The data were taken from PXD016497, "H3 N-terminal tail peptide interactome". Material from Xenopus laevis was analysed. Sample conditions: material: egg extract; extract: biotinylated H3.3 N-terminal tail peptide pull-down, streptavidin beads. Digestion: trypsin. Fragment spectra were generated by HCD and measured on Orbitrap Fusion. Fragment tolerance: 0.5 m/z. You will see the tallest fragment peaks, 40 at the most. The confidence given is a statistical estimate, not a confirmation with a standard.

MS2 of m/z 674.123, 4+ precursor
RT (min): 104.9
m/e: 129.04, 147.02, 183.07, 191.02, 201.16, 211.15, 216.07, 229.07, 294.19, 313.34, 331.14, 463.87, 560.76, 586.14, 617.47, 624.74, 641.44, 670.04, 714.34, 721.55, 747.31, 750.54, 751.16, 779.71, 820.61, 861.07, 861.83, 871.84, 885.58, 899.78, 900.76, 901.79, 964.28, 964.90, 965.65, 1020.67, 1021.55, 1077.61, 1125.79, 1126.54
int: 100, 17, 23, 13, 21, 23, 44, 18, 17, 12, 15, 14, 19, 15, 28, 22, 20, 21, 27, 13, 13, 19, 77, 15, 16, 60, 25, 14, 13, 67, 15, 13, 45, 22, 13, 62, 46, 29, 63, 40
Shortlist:
1) IDSKPLLEGTTLRVEDLVKEYFK (99%)
Molecular formula: C123H201N29O38
Theoretical neutral mass: 2692.4687 Da
Intensity explained: 56%
Measured neutral mass: 2692.463 Da
Residues the ladder does not order: S3-K4, P5-L6, G9-T10, T11-D16, L17-V18, E20-Y21
Fragment annotation: 129.04 is y1-H2O; 751.16 is y19 3+; 899.78 is y15 2+; 1125.79 is y19 2+; 1020.67 is y17 2+; 861.07 is y22 3+; 964.28 is y16 2+; 714.34 is y5; 211.15 is b2-H2O; 201.16 is a2; 229.07 is b2; 147.02 is y1; 294.19 is y2; 820.61 is y13 2+; 586.14 is y4; 463.87 is y7 2+